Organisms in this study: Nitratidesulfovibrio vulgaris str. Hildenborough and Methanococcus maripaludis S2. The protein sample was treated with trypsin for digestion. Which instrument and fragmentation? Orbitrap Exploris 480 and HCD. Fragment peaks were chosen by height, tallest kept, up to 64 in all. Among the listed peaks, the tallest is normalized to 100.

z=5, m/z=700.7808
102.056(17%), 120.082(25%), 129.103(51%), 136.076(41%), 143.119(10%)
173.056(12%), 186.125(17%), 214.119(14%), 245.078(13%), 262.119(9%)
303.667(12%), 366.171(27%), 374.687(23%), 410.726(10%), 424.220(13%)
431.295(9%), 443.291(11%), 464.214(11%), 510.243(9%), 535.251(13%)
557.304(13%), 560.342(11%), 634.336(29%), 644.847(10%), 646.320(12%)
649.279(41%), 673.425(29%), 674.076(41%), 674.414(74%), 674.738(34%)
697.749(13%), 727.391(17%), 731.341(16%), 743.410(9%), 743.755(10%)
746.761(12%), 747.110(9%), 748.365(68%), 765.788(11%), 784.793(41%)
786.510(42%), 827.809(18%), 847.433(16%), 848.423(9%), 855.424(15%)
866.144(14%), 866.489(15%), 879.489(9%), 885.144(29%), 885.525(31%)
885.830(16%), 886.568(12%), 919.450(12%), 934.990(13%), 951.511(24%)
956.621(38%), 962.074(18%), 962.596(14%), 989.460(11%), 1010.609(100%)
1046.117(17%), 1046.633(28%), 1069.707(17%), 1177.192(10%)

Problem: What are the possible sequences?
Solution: YGKDAVNVGDEGGFAPPVKTIDEALAVLLEGVKK
Probability: 99%

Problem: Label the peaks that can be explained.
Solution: 431.295 is y4 | 560.342 is y5 | 673.425 is y6 | 786.510 is y7 | 443.291 is y8++ | 956.621 is y9 | 1069.707 is y10 | 962.074 is y18++ | 1010.609 is y19++ | 674.076 is y19+++ | 1046.117 is y20++ | 697.749 is y20+++ | 765.788 is y22+++ | 784.793 is y23+++ | 827.809 is y24+++ | 866.144 is y25+++ | 885.144 is y26+++ | 464.214 is b4 | 535.251 is b5 | 748.365 is b7 | 374.687 is b7++ | 847.433 is b8 | 424.220 is b8++ | 510.243 is b10++ | 129.103 is y1-H2O | 731.341 is b7-NH3 | 366.171 is b7-NH3++ | 173.056 is internal GD | 186.125 is internal GK | 214.119 is internal VN | 245.078 is internal DE | 262.119 is internal GGF | 102.056 is imm E | 120.082 is imm F | 136.076 is imm Y | 674.414 is y19+++ M+1

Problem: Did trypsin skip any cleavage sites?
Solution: 3, after K3, K19 and K33.